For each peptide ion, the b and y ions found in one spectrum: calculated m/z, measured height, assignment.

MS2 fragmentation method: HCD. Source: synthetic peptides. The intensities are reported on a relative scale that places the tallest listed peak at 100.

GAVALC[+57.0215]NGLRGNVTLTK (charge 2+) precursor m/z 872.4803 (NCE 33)
129.066	3	b_2
147.113	45	y_1
228.134	88	b_3
248.160	100	y_2
299.171	72	b_4
361.245	36	y_3
412.255	22	b_5
462.292	42	y_4
561.361	4	y_5
572.286	8	b_6
592.304	15	b_12²⁺
641.838	20	b_13²⁺
666.856	9	y_12²⁺
692.362	12	b_14²⁺
723.398	20	y_13²⁺
732.425	12	y_7
743.350	2	b_8
748.904	3	b_15²⁺
758.917	32	y_14²⁺
799.428	8	b_16²⁺
808.451	18	y_15²⁺
843.970	4	y_16²⁺
888.526	11	y_8
1012.536	16	b_10
1058.632	14	y_10
1172.675	27	y_11
1183.600	20	b_12
1282.668	27	b_13
1332.705	58	y_12
1383.716	33	b_14
1445.789	26	y_13
1496.800	34	b_15
1516.826	15	y_14
1597.848	13	b_16
1615.895	4	y_15

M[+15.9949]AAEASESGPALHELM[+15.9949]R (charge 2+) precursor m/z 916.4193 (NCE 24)
175.119	36	y_1
219.080	76	b_2
290.117	49	b_3
322.154	18	y_2
419.159	63	b_4
435.238	40	y_3
490.197	56	b_5
563.787	5	y_10²⁺
564.281	57	y_4
577.229	21	b_6
671.825	13	y_12²⁺
701.340	100	y_5
706.271	30	b_7
707.343	46	y_13²⁺
771.865	30	y_14²⁺
793.303	27	b_8
807.383	74	y_15²⁺
814.424	30	y_6
842.902	12	y_16²⁺
850.325	23	b_9
982.514	70	y_8
1018.415	12	b_11
1039.535	85	y_9
1126.567	87	y_10
1131.499	28	b_12
1255.610	37	y_11
1268.558	26	b_13
1342.642	77	y_12
1397.600	13	b_14
1413.679	47	y_13
1510.684	8	b_15
1542.722	27	y_14
1613.759	7	y_15
1657.720	10	b_16

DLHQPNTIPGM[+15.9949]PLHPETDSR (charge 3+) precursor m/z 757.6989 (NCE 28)
175.119	2	y_1
262.151	85	y_2
366.177	59	b_3
403.693	2	b_7²⁺
421.194	8	y_7²⁺
478.226	3	y_4
494.236	100	b_4
526.262	13	y_9²⁺
537.272	1	b_10²⁺
591.289	1	b_5
599.780	1	y_10²⁺
610.790	4	b_11²⁺
676.817	57	y_12²⁺
704.321	60	y_6
705.331	23	b_6
733.359	5	y_13²⁺
783.883	1	y_14²⁺
784.388	12	b_14²⁺
806.379	5	b_7
840.904	3	y_15²⁺
841.380	21	y_7
889.431	98	y_16²⁺
919.463	24	b_8
947.959	1	b_17²⁺
953.460	8	y_17²⁺
954.464	5	y_8
1005.473	25	b_18²⁺
1051.517	23	y_9
1220.573	5	b_11
1255.574	1	y_11
1352.626	24	y_12
1430.710	1	b_13

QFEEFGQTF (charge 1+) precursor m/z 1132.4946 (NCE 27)
166.086	15	y_1
267.134	25	y_2
276.134	53	b_2
395.193	18	y_3
405.177	46	b_3
534.219	100	b_4
599.282	48	y_5
681.288	65	b_5
728.325	26	y_6
738.309	61	b_6
857.368	15	y_7
866.368	50	b_7
967.416	36	b_8

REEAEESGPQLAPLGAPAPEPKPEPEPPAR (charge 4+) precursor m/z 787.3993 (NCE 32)
172.108	4	y_3²⁺
175.119	3	y_1
286.151	1	b_2
333.682	2	y_6²⁺
343.209	1	y_3
372.662	1	b_6²⁺
415.194	3	b_3
416.178	1	b_7²⁺
440.262	34	y_4
444.688	1	b_8²⁺
446.730	3	y_8²⁺
448.570	1	y_12³⁺
486.231	5	b_4
493.215	6	b_9²⁺
504.600	1	y_14³⁺
510.777	1	y_9²⁺
557.244	22	b_10²⁺
559.304	10	y_10²⁺
613.786	27	b_11²⁺
615.273	12	b_5
617.332	10	y_18³⁺
623.825	1	y_11²⁺
641.011	1	y_19³⁺
649.305	6	b_12²⁺
666.357	13	y_6
672.351	20	y_12²⁺
697.831	1	b_13²⁺
707.870	3	y_13²⁺
744.316	15	b_6
756.396	50	y_14²⁺
782.884	1	b_15²⁺
791.915	8	y_15²⁺
795.400	1	y_7
820.426	31	y_16²⁺
831.348	13	b_7
876.968	9	y_17²⁺
888.369	36	b_8
892.452	17	y_8
925.494	100	y_18²⁺
961.013	11	y_19²⁺
1017.555	2	y_20²⁺
1020.547	1	y_9
1113.481	24	b_10
1117.600	12	y_10
1226.565	5	b_11
1246.643	1	y_11
1297.602	17	b_12
1343.695	11	y_12
1414.733	2	y_13
1511.785	9	y_14
1639.844	1	y_16

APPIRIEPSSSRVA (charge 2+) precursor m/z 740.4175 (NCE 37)
169.097	72	b_2
266.150	19	b_3
535.335	23	b_5
646.359	83	b_12²⁺
703.373	100	y_7
704.899	95	y_13²⁺
777.462	52	b_7
832.416	18	y_8
945.500	31	y_9

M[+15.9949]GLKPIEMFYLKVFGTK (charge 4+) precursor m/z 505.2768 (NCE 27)
147.113	53	y_1
340.211	27	y_6²⁺
396.753	23	y_7²⁺
411.895	26	y_10³⁺
452.250	50	y_4
478.284	68	y_8²⁺
524.955	29	y_13³⁺
551.319	49	y_5
551.818	100	y_9²⁺
567.653	30	y_14³⁺
617.339	89	y_10²⁺
624.355	51	y_16³⁺
679.414	54	y_6
681.860	84	y_11²⁺
785.423	38	b_7
786.928	50	y_13²⁺
792.498	21	y_7
850.976	22	y_14²⁺
955.561	19	y_8